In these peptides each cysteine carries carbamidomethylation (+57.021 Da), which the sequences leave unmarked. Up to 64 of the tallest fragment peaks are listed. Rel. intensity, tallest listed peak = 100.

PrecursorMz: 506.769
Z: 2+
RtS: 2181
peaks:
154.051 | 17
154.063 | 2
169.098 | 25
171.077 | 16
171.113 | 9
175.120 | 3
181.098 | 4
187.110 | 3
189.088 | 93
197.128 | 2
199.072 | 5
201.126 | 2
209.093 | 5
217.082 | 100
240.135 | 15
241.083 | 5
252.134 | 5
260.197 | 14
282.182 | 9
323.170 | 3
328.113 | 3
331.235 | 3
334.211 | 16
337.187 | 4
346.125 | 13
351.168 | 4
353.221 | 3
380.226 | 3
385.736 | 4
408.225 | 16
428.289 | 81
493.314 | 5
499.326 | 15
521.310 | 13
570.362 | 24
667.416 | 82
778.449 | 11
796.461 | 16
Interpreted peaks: 260.20 (y2 +IK); 331.24 (y3 +A); 428.29 (y4 +P); 499.33 (y5 +A); 570.36 (y6 +A); 667.42 (y7 +P); 334.21 (y7^2); 796.46 (y8 +E); 217.08 (b2 +SE); 346.13 (b3 +E); 778.45 (y8-18); 199.07 (b2-18); 328.11 (b3-18); 189.09 (a2); 169.10 (int. PA); 240.14 (int. PAA); 282.18 (int. PAI); 337.19 (int. PAAP); 353.22 (int. APAI); 408.23 (int. PAAPA); 521.31 (int. PAAPAI)
Plausible peptides:
  SEEPAAPAIK, 99%
Molecular formula: C44H73N11O16; Intensity explained: 86%; Bond coverage: 7 of 9; Precursor neutral mass: 1011.523 Da

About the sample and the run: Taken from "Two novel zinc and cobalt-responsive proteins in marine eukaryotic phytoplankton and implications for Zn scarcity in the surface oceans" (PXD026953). Conditions of this sample: organism: Thalassiosira pseudonana; strain: CCMP1335; material: whole cells; treatment: cobalt added (no zinc); time: log phase; medium: EDTA-buffered trace metal seawater medium. Digestion was done with trypsin. MS/MS acquired on Q Exactive.